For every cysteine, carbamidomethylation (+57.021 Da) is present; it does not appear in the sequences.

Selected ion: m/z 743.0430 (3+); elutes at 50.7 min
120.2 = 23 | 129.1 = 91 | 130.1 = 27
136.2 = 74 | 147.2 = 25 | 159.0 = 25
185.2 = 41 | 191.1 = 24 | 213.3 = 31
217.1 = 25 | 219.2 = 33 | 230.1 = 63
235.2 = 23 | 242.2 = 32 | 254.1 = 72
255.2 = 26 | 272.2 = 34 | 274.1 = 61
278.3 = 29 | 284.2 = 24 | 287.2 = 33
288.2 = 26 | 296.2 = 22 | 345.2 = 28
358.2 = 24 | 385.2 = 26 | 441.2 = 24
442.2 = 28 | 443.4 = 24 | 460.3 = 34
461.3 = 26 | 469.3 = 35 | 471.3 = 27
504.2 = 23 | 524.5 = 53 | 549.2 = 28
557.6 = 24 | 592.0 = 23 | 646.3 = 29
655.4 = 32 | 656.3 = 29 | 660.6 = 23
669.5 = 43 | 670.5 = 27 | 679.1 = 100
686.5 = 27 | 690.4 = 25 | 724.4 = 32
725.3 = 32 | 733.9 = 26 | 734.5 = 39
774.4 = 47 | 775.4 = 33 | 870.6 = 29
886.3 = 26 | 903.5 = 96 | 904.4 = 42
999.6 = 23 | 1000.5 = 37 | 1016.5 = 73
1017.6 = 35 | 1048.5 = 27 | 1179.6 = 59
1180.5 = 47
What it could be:
  KTQLQSFSQYIENRPEMK (99%)
Precursor error: -1.4 ppm
Cleavages seen: 10 of 17
Source protein: EH domain-binding protein 1 (EHBP1, Q8NDI1)
Protein positions: 1014-1031
Taxon: Homo sapiens
Residues the ladder does not order: K1-T2, Q5-S6, F7-Q9, N13-R14, P15-M17
Peak assignments:
120.2  immonium F
129.1  y1-H2O
136.2  immonium Y
147.2  y1
230.1  b2
358.2  b3
471.3  b4
504.2  y4
686.5  b6
774.4  y6
886.3  y7-NH3
903.5  y7
904.4  y7 isotope
999.6  y16^2
1016.5  y8
1017.6  y8 isotope
1048.5  b9
1179.6  y9
1180.5  y9 isotope

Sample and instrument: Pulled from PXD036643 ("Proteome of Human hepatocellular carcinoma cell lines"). Organism: Homo sapiens. Cells lysed in T-PER with sonication, FASP trypsin digestion, high-pH reversed-phase tip fractionation into six fractions; nanoLC C18 80-min gradient on Orbitrap Fusion Lumos, DDA with HCD and ion-trap MS2. Sample details: run type: fraction series; strain: HCCLM3; material: cultured cells; health: hepatocellular carcinoma; medium: DMEM with 10% fetal bovine serum; extract: whole-cell lysate tryptic peptides, high-pH reversed-phase fractionated; fraction: 5. Digestion protease: trypsin. Peptides were fragmented with HCD. Fragment m/z values are accurate only to about 0.5.